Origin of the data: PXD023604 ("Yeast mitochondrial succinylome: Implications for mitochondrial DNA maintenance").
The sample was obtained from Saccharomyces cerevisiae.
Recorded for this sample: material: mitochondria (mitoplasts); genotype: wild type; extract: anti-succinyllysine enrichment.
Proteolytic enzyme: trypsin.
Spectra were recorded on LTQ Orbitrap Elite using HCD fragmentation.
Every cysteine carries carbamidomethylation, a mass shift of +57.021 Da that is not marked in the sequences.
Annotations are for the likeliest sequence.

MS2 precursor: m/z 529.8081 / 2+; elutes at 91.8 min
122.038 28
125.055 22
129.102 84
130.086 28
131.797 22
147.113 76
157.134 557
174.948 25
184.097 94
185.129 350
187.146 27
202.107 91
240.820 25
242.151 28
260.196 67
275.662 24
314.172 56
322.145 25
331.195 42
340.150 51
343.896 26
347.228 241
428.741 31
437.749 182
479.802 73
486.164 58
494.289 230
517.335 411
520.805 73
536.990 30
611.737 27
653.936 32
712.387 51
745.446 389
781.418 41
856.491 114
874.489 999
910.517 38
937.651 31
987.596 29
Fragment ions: 129.102 (y1-H2O+), 130.086 (y1-NH3+), 147.113 (y1+), 157.134 (a2+), 185.129 (b2+), 260.196 (y2+), 314.172 (b3+), 347.228 (y3+), 428.741 (y7-H2O++), 437.749 (y7++), 494.289 (y8++), 517.335 (y5+), 520.805 (prec-H2O++), 712.387 (b6+), 745.446 (y6+), 874.489 (y7+)
ID: ALEK(succ)GISLK, probability 90%
PTMs: succinylation on K4; Formula: C47H83N11O16; Mass error: -0.3 ppm; Explained intensity: 79%; Bonds covered: 7 of 8; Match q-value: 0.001; Source protein: Dihydrolipoyllysine-residue acetyltransferase component of pyruvate dehydrogenase complex, mitochondrial (LAT1, P12695); Residues: 184-192; Organism: Saccharomyces cerevisiae; Observed mass: 1057.602 Da; Cleavage: one end was not made by the enzyme; Order not shown by the fragments: G5-I6